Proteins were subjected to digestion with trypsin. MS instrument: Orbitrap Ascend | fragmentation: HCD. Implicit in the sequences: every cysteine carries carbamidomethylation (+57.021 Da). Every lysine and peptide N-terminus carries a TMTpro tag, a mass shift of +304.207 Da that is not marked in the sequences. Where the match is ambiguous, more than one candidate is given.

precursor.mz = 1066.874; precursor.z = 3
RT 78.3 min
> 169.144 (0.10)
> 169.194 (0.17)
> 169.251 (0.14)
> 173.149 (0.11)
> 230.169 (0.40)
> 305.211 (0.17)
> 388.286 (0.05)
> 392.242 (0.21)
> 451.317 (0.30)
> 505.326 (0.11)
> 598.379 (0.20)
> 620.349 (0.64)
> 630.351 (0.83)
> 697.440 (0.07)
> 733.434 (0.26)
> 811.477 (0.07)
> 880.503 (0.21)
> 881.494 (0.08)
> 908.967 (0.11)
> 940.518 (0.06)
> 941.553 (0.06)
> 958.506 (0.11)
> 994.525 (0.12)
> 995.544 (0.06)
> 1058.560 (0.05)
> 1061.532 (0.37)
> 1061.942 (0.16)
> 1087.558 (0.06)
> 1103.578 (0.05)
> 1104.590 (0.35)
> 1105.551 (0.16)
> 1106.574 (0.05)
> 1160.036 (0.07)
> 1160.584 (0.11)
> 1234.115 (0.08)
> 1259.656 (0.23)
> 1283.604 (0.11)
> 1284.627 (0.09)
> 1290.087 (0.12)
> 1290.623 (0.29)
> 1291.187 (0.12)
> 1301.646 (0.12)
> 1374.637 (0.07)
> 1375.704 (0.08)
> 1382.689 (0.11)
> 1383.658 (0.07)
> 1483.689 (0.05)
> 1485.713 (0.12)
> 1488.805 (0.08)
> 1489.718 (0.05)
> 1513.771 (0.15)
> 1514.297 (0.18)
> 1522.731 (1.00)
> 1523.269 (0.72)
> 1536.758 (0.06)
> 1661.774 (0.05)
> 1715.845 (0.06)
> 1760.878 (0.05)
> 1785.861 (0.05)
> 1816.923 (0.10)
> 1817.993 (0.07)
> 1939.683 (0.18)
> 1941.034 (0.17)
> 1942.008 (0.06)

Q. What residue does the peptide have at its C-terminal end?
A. K, that is, lysine.

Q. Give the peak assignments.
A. 451.32 y_1 +K | 598.38 y_2 +F | 697.44 y_3 +V | 811.48 y_4 +N | 940.52 y_5 +E | 630.35 y_7^2+ +YR | 1816.92 y_12 | 908.97 y_12^2+ | 958.51 y_13^2+ +V | 392.24 b_1 +S | 505.33 b_2 +L | 620.35 b_3 +D | 733.43 b_4 +L | 880.50 b_5 +F | 994.53 b_6 +N | 1283.60 b_8 +CE | 1382.69 b_9 +V | 1374.64 b_20^2+ | 305.21 whole tag

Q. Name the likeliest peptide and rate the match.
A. SLDLFNCEVTNLNDYRENVFK, probability 99%

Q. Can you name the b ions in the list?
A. b1, b2, b3, b4, b5, b6, b8, b9 and b20.